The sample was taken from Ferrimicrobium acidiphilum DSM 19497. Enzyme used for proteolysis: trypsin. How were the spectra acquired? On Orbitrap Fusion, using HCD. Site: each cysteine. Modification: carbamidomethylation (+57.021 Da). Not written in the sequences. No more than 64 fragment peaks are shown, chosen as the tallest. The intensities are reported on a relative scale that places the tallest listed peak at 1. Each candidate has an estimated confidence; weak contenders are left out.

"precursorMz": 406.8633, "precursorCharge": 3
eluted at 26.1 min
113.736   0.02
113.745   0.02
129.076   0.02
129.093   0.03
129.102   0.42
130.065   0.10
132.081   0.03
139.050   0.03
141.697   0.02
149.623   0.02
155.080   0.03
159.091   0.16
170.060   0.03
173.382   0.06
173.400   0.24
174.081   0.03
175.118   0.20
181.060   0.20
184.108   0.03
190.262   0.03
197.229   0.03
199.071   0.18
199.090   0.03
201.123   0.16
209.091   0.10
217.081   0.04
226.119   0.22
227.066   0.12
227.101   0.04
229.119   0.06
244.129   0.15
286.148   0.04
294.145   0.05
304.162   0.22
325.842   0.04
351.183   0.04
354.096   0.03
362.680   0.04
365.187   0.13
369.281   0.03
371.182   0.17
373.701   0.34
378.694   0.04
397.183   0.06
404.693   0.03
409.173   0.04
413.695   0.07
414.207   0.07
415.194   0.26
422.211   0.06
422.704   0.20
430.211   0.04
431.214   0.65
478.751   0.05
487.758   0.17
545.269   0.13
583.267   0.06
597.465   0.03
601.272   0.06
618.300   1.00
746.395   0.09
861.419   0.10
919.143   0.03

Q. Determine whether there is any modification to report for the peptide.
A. None.

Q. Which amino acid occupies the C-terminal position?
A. The residue is arginine (R).

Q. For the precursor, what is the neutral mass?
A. 1217.568 Da, calculated as (m/z − 1.00728) × 3.

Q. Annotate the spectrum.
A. 175.118 -> y1 +R; 304.162 -> y2 +E; 618.300 -> y4 +WQ; 746.395 -> y5 +K; 373.701 -> y5^2+; 861.419 -> y6 +D; 431.214 -> y6^2+; 487.758 -> y7^2+ +L; 545.269 -> y8^2+ +D; 286.148 -> y2-H2O; 414.207 -> y3-H2O; 415.194 -> y3-NH3; 365.187 -> y5-NH3^2+; 422.211 -> y6-H2O^2+; 422.704 -> y6-NH3^2+; 478.751 -> y7-H2O^2+; 227.066 -> b2-H2O; 583.267 -> b5-H2O; 217.081 -> a2; 201.123 -> int(DL-CO); 229.119 -> int(DL); 244.129 -> int(DK); 430.211 -> int(DKW); 159.091 -> W immonium

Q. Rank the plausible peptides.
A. EDLDKWQER
Probability: 99%

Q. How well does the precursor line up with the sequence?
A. +0.3 ppm, based on a calculated m/z of 406.8632.